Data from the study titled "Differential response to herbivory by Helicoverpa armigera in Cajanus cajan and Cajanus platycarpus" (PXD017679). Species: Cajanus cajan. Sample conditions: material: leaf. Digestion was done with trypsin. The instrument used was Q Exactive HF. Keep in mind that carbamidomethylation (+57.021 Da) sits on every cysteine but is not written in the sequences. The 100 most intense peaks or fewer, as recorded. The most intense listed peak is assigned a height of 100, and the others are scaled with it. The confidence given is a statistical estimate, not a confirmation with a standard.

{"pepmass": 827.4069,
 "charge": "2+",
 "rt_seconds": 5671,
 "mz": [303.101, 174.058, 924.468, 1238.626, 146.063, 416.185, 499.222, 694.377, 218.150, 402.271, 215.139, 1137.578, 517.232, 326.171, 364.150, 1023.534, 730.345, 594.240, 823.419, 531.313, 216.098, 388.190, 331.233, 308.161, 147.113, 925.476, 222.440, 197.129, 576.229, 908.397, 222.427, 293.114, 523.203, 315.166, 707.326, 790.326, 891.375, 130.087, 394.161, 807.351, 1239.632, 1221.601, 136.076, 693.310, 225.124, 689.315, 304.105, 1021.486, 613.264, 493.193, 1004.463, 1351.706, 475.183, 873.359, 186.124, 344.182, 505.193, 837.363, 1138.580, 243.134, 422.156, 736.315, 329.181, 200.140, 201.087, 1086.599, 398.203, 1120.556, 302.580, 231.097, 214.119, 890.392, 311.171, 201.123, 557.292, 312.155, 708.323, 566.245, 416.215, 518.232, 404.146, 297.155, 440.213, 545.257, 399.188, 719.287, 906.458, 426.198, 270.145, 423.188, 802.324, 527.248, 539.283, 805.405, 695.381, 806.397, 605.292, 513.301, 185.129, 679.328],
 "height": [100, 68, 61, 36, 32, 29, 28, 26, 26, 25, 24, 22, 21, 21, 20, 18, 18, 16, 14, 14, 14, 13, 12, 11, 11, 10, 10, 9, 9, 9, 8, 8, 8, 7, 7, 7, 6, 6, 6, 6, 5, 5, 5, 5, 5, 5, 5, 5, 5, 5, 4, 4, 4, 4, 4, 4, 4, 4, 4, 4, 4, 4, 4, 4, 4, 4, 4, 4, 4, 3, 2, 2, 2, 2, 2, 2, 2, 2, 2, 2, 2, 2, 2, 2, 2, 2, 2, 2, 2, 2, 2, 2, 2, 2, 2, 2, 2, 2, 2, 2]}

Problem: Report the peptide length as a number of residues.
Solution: 14 residues.

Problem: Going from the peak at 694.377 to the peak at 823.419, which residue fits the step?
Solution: The difference is 129.042, which corresponds to glutamate (E), residue mass 129.043.

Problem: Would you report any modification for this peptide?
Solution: Yes, acetylation on the N-terminus.

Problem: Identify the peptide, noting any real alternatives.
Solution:
- [Acetyl]-MEITNVTEYEAIAK | 0.99

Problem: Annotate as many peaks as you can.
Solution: y1 (147.11), y2 (218.15), y3 (331.23), y4 (402.27), y5 (531.31), y6 (694.38), y7 (823.42), y8 (924.47), y9 (1023.53), y10 (1137.58), y11 (1238.63), y12 (1351.71), b1 (174.06), b2 (303.10), b3 (416.19), b4 (517.23), b6 (730.35), y1-NH3 (130.09), y2-H2O (200.14), y2-NH3 (201.12), y5-H2O (513.30), y7-H2O (805.41), y7-NH3 (806.40), y8-H2O (906.46), y10-NH3 (1120.56), y11-NH3 (1221.60), b4-H2O (499.22), b5-H2O (613.26), a1 (146.06), a3 (388.19), internal AI (185.13), internal NV-CO (186.12), internal IT-H2O (197.13), internal EA (201.09), internal NV (214.12), internal IT (215.14), internal TN (216.10), internal EI-H2O (225.12), internal TE (231.10), internal EI (243.13), internal EY (293.11), internal TNV-H2O (297.16), internal ITN-H2O (311.17), internal TNV (315.17), internal EIT-H2O (326.17), internal ITN (329.18), internal EIT (344.18), internal YEA (364.15), internal TEY (394.16), internal EYE-H2O (404.15), internal TNVT (416.22), internal EYE (422.16), internal EYEA (493.19), internal TEYE (523.20), imm Y (136.08), b2 isotope (304.11), b4 isotope (518.23), y6 isotope (695.38), y8 isotope (925.48), y10 isotope (1138.58), y11 isotope (1239.63)

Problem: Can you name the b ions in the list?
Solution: b1, b2, b3, b4 and b6.

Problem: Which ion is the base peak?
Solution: m/z 303.101 corresponds to b2, i.e. the first 2 residues (ME), charge 1+.

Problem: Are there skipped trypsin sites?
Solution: Zero.